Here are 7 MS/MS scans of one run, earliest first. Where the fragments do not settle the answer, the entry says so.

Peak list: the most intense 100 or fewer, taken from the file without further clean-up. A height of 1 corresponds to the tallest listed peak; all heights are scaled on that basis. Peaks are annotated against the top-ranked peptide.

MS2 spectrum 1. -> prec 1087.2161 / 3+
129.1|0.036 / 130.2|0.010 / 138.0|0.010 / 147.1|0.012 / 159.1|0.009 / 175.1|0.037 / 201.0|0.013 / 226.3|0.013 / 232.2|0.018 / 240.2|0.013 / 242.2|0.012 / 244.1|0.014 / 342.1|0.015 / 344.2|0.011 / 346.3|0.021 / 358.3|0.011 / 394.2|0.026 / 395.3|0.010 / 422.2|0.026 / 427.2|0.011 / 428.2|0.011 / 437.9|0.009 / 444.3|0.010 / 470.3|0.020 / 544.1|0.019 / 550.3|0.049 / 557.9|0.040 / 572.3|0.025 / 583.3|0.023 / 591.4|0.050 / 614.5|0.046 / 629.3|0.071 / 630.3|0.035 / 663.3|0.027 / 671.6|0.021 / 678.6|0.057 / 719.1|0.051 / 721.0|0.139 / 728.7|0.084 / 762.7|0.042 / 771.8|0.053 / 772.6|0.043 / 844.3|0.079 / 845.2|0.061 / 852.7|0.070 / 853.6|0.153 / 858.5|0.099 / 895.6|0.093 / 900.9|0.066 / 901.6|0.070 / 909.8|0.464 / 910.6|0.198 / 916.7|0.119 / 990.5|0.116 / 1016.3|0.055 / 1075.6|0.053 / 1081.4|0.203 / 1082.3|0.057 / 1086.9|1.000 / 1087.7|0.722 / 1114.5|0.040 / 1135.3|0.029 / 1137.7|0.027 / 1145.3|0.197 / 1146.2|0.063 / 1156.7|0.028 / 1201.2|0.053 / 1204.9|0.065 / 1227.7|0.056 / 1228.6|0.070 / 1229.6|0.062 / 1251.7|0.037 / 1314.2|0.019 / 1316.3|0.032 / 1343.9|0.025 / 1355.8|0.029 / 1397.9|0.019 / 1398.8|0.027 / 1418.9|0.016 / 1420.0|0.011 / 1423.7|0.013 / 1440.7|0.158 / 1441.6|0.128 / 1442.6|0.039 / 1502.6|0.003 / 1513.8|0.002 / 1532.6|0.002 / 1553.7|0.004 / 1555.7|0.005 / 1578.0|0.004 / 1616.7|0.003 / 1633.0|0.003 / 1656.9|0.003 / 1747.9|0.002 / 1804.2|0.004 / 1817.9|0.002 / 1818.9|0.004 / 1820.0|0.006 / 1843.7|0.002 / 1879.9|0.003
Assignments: 175.1 y1 +R; 232.2 y2 +G; 346.3 y3 +N; 572.3 y5 +PE; 629.3 y6 +G; 858.5 y8 +TQ; 1228.6 y11 +EQI; 1440.7 y13 +PD; 721.0 y13++; 1553.7 y14 +I; 1016.3 y18++; 1418.9 y25++; 422.2 b4; 550.3 b5 +Q; 663.3 b6 +L; 1114.5 b10; 557.9 b10++; 1227.7 b11 +L; 614.5 b11++; 1355.8 b12 +K; 678.6 b12++; 771.8 b14++ +VS; 1817.9 b16 +YI; 909.8 b16++; 1423.7 y13-NH3; 719.1 b13-H2O++; 762.7 b14-H2O++; 844.3 b15-H2O++; 1135.3 b20-H2O++; 630.3 y6 13C; 1229.6 y11 13C; 1441.6 y13 13C
Leading candidate: LNGHQLENHALKVSYIPDEQITQGPENGR with an M+2 precursor, 0.95
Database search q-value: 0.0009 | Order not fixed by the main ion series: L1-H4, E7-A10, V13-S14, P17-D18, E19-I21, T22-Q23, P25-E26

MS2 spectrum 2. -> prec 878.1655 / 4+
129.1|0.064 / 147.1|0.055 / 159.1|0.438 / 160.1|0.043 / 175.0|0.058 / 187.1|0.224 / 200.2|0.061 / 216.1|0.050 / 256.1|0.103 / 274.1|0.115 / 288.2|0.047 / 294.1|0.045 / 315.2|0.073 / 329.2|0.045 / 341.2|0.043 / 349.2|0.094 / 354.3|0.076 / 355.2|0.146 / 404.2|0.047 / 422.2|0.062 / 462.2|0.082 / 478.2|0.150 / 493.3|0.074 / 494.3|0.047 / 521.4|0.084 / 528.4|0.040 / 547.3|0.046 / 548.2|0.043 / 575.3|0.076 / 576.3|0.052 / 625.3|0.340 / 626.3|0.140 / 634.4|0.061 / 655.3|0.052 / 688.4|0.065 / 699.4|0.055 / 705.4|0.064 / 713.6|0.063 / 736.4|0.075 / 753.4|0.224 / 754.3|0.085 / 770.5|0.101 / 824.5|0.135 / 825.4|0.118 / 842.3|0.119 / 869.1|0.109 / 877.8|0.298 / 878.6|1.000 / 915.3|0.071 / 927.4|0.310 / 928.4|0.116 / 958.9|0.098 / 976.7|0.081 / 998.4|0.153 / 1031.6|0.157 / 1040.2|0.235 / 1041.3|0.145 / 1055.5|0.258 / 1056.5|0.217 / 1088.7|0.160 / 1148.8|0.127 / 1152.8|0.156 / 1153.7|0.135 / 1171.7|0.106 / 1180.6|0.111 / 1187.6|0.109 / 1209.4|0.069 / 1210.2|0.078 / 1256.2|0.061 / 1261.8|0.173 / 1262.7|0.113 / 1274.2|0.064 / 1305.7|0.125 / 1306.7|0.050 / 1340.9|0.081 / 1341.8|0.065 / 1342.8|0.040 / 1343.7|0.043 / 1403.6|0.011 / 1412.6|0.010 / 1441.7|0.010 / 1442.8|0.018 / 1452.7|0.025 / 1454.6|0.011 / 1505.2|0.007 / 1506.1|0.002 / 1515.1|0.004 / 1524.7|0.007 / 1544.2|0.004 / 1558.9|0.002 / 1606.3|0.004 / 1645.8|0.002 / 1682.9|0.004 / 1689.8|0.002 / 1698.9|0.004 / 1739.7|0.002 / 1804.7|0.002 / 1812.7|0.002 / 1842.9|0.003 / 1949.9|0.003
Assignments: 175.0 y1 +R; 349.2 y3 +SS; 478.2 y4 +E; 625.3 y5 +F; 753.4 y6 +Q; 824.5 y7 +A; 927.4 y8 +C; 998.4 y9 +A; 1055.5 y10 +G; 528.4 y10++; 1412.6 y13 +EDL; 1031.6 y19++; 1148.8 y21++ +PH; 1261.8 y23++ +PE; 1340.9 y25++ +AS; 1454.6 y27++ +NL; 187.1 b2 +SV; 274.1 b3 +S; 1256.2 b24++; 1442.8 b28++; 256.1 b3-H2O; 355.2 b4-H2O; 159.1 a2; 1040.2 b20-H2O++ or y29-H2O+++; 626.3 y5 13C; 754.3 y6 13C; 928.4 y8 13C; 1056.5 y10 13C
Leading candidate: SVSVQTNLASPEPHLHPSQSEDLGACAQFESSR with an M+1 precursor, 0.75; alternatively SVSVQTNLASPEPHLHPSQ[Deamidated]SEDLGACAQFESSR, 0.05

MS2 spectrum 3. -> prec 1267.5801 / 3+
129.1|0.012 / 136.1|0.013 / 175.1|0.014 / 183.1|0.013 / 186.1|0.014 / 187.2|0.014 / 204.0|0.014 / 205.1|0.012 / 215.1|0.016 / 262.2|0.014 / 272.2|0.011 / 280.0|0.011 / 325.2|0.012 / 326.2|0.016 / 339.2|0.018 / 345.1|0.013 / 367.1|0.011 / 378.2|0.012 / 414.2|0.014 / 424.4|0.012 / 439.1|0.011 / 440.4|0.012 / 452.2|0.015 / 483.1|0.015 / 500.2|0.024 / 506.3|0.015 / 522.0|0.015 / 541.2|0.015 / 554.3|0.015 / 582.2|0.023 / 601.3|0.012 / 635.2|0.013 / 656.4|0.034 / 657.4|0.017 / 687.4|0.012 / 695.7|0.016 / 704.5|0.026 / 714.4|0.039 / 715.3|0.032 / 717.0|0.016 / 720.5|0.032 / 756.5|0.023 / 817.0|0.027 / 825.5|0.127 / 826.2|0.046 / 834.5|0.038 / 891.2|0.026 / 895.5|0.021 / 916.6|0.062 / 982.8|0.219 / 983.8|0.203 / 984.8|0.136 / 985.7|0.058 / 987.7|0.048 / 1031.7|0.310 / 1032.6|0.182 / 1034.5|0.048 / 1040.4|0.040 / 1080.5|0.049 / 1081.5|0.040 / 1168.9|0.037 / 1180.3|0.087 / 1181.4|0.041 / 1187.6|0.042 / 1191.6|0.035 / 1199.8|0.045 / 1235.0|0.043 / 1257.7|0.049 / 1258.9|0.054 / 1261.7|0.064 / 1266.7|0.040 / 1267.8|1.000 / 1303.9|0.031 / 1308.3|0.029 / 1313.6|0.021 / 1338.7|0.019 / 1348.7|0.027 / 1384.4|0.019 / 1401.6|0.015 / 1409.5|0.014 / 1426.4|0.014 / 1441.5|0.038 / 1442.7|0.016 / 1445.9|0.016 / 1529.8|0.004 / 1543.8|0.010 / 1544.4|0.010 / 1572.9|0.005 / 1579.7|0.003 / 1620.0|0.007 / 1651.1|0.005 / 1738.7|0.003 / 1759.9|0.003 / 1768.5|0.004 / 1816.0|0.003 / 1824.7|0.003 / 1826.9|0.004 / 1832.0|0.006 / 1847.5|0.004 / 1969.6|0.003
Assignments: 378.2 y4; 506.3 y5 +Q; 1338.7 y12; 720.5 y13++ +T; 825.5 y15++ +PI; 987.7 y18++ +PLD; 1031.7 y19++ +S; 656.4 b6; 834.5 b16++; 1191.6 y11-H2O; 186.1 a2; 136.1 immonium Y; 657.4 b6 13C
Leading candidate: RGDVLDYSSSGVSTNEASPLDPITEEDEKSDQSGSK with an M+1 precursor, 0.75

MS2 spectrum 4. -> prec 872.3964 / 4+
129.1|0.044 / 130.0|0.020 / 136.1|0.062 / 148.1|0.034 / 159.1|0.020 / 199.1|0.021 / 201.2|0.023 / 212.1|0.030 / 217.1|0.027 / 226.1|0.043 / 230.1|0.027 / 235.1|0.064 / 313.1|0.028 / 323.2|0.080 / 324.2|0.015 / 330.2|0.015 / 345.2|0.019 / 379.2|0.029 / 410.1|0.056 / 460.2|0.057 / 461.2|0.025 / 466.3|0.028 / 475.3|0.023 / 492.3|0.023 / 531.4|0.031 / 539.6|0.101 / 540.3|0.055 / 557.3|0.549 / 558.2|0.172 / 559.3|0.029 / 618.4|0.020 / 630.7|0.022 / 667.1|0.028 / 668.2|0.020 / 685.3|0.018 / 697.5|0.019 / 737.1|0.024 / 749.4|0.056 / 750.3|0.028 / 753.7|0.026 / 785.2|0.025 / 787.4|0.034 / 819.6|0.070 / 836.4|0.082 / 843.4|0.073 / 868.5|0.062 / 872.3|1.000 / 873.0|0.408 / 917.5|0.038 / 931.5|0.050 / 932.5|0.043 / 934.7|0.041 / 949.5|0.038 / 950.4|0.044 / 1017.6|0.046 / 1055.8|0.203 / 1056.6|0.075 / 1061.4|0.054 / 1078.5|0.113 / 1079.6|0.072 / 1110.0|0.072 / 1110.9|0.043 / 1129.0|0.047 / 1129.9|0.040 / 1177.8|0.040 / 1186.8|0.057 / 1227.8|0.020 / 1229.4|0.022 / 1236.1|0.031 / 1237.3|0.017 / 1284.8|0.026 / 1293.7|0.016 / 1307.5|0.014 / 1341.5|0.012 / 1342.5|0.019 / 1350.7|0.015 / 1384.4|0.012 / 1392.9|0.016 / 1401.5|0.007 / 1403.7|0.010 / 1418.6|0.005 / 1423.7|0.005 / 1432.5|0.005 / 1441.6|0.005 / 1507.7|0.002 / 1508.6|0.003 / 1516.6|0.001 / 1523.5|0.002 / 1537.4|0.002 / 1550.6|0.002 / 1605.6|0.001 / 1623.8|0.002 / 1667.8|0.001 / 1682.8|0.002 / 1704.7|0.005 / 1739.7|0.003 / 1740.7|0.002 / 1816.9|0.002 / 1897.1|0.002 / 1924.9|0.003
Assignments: 148.1 y1 +E; 235.1 y2 +S; 460.2 y4 +PQ; 557.3 y5 +P; 685.3 y6 +Q; 379.2 b3 +QLH; 492.3 b4 +I; 749.4 b7 +EGA; 836.4 b8 +S; 949.5 b9 +L; 1078.5 b10 +E; 697.5 b13++ +LSD; 1623.8 b15 +DD; 1129.0 b21++; 1186.8 b22++ +D; 1236.1 b23++ +V; 1350.7 b25++ +ND; 217.1 y2-H2O; 931.5 b9-H2O; 1061.4 b10-NH3; 539.6 b10++ or y15-NH3+++; 558.2 y5 13C; 750.3 b7 13C; 1079.6 b10 13C
Leading candidate: QLHIEGASLELSDDDTESKTSDVNDTQPPQSE with an M+1 precursor, 0.35; alternatively QLHIEGASLELSDDDTESKTSDVN[Deamidated]DTQPPQSE, 0.35; alternatively QLHIEGASLELSDDDTESKTSDVNDTQ[Deamidated]PPQSE, 0.10

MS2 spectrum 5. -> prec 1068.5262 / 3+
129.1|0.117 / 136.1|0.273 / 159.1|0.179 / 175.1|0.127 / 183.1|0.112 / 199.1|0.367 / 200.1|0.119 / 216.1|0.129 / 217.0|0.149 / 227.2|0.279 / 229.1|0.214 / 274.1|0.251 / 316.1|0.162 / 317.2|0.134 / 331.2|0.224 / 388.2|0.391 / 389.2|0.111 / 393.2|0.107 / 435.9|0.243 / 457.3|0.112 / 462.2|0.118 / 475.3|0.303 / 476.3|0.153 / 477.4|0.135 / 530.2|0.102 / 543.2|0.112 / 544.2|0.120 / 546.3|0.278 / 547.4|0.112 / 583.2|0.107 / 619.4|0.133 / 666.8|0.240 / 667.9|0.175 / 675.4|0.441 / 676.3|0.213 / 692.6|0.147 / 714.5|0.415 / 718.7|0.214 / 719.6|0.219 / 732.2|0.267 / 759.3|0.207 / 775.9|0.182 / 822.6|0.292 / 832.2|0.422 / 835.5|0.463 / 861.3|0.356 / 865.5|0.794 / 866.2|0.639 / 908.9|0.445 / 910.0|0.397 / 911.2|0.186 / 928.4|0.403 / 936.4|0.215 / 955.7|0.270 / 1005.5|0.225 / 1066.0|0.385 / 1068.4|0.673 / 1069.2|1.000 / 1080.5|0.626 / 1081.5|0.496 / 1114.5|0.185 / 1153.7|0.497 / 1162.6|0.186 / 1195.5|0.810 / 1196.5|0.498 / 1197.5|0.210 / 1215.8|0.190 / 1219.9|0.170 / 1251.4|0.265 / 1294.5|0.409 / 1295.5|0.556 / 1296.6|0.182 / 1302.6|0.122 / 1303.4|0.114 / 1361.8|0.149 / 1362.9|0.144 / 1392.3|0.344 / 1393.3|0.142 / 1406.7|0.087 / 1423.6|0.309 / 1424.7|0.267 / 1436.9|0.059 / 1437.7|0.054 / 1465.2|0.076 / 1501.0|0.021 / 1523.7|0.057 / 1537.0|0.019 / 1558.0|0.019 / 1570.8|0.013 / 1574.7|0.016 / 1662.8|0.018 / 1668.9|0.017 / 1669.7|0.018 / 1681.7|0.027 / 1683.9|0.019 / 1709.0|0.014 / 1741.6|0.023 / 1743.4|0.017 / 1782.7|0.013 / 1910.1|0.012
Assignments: 331.2 y3 +PSK; 388.2 y4 +G; 475.3 y5 +S; 546.3 y6 +A; 675.4 y7 +E; 822.6 y8 +F; 936.4 y9 +N; 1080.5 y11 +GS; 1195.5 y12 +D; 1294.5 y13 +V; 1423.6 y14 +E; 1302.6 y25++; 227.2 b2 +LI; 544.2 b5 +SQ[Deamidated]T; 1215.8 b12; 1681.7 b16; 1910.1 b18 +VE; 955.7 b18++; 129.1 y1-H2O; 216.1 y2-H2O; 457.3 y5-H2O; 1406.7 y14-NH3; 1436.9 y28-H2O++; 1537.0 y30-H2O++; 583.2 b6-H2O; 199.1 a2; 1005.5 b10 or y10-H2O; 389.2 y4 13C; 547.4 y6 13C; 676.3 y7 13C; 1081.5 y11 13C; 1196.5 y12 13C; 1424.7 y14 13C
Leading candidate: LISQ[Deamidated]TGPVHAPIFTMSVEVDGSNFEASGPSK, 0.80

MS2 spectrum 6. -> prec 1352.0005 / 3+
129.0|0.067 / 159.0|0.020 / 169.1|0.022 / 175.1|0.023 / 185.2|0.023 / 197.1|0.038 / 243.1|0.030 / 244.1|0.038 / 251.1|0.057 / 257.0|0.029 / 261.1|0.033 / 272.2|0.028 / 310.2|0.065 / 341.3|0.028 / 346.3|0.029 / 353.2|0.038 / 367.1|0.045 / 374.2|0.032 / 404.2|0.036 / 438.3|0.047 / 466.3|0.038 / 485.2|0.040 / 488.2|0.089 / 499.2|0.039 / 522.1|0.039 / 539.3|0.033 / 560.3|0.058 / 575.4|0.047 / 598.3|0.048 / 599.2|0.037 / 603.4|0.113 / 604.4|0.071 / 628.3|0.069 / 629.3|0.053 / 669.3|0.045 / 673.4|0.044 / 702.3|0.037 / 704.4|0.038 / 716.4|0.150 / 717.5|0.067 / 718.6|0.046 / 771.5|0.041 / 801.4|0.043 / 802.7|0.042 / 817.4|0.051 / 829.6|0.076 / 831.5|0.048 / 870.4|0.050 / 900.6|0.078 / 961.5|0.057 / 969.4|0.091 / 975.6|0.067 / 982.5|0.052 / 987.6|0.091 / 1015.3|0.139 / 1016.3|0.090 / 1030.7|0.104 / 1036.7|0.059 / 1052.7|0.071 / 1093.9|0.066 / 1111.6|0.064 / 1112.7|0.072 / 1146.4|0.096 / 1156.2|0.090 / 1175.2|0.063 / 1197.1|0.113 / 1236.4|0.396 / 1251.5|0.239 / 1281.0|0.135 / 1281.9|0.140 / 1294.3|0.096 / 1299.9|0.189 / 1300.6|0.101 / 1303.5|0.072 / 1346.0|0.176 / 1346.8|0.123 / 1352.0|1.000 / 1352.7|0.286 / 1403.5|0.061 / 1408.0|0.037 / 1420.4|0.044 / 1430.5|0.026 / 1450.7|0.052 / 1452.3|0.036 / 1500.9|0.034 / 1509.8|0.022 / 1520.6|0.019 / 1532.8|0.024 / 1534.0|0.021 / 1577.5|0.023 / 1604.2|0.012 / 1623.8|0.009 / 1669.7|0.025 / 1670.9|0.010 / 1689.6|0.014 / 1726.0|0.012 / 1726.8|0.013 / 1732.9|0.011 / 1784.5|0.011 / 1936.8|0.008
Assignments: 261.1 y2 +NK; 374.2 y3 +L; 817.4 y7; 975.6 y9 +AS; 1112.7 y10 +H; 1156.2 y20++; 1577.5 y27++; 1299.9 y34+++; 353.2 b4; 466.3 b5 +L; 829.6 b8 +HLI; 900.6 b9 +A; 987.6 b10 +S; 243.1 y2-H2O; 244.1 y2-NH3; 1450.7 y13-H2O; 438.3 a5; 575.4 a6; 488.2 y4 or y9++; 603.4 b6 or y5; 716.4 y6 or b7; 1346.0 parent-H2O+++; 159.0 immonium W
Leading candidate: GVPVLHLIASPFPEVWHTMDDNEENLHASTIDNLNK with an M+1 precursor, 0.85
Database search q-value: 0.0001 | Order not fixed by the main ion series: G1-V2, P3-V4, H6-I8, P11-W16, H17-L26, A28-S29, T30-N33, N35-K36

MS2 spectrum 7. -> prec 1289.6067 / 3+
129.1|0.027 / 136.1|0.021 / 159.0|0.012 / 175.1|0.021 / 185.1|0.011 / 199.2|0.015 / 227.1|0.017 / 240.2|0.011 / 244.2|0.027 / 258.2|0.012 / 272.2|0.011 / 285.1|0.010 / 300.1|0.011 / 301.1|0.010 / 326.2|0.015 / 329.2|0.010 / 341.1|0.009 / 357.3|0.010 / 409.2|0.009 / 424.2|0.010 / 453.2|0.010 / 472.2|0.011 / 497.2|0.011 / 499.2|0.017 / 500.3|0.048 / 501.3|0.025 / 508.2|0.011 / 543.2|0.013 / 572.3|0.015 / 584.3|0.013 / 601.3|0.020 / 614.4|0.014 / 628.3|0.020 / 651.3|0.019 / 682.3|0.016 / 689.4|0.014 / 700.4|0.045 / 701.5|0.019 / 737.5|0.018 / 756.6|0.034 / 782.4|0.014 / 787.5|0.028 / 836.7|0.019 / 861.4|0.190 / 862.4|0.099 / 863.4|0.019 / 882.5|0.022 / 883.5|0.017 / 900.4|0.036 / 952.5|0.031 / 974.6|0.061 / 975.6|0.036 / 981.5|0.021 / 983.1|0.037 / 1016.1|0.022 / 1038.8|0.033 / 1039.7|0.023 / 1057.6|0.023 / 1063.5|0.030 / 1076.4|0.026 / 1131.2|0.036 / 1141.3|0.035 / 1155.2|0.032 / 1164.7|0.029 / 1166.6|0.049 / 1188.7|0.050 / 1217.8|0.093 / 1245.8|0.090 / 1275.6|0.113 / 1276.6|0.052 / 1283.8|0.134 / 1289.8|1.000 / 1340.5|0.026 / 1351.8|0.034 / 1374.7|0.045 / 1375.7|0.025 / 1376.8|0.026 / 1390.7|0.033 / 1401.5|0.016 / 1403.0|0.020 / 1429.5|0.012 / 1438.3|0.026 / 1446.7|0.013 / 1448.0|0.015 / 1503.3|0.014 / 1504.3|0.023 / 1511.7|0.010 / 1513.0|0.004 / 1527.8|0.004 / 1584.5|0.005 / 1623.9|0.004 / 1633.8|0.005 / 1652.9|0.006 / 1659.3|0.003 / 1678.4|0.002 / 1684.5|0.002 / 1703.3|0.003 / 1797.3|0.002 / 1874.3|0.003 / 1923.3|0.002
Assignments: 175.1 y1 +R; 500.3 y4 +PNN; 601.3 y5 +T; 861.4 y7 +PY; 974.6 y8 +L; 1188.7 y10 +TL; 1275.6 y11 +S; 1374.7 y12 +V; 756.6 y13++ +H; 952.5 y16++ +IMF; 1351.8 y22++; 700.4 b7; 787.5 b8 +S; 900.4 b9 +L; 1063.5 b10 +Y; 1164.7 b11 +T; 836.7 b15++; 1038.8 b18++ +YEI; 1446.7 b25++; 1503.3 b26++ +L; 272.2 y2-NH3; 584.3 y5-NH3; 199.2 b2-H2O; 682.3 b7-H2O; 882.5 b9-H2O; 136.1 immonium Y; 701.5 b7 13C; 862.4 y7 13C; 975.6 y8 13C; 1276.6 y11 13C; 1375.7 y12 13C
Leading candidate: TDSTGTHSLYTTYQDYEIMFHVSTLLPYTPNNR with an M+1 precursor, 0.55; alternatively TDSTGTHSLYTTYQ[Deamidated]DYEIMFHVSTLLPYTPNNR, 0.30

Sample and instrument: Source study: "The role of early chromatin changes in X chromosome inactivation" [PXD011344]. Organism: Mus musculus. Conditions of this sample: strain: TX1072 female embryonic stem cell line or derived clone; material: embryonic stem cell nuclear extract; extract: anti-FLAG immunoprecipitation, on-bead digest. Digestion was done with trypsin. Instrument: Orbitrap Fusion, HCD. Fragment tolerance: 0.5 m/z.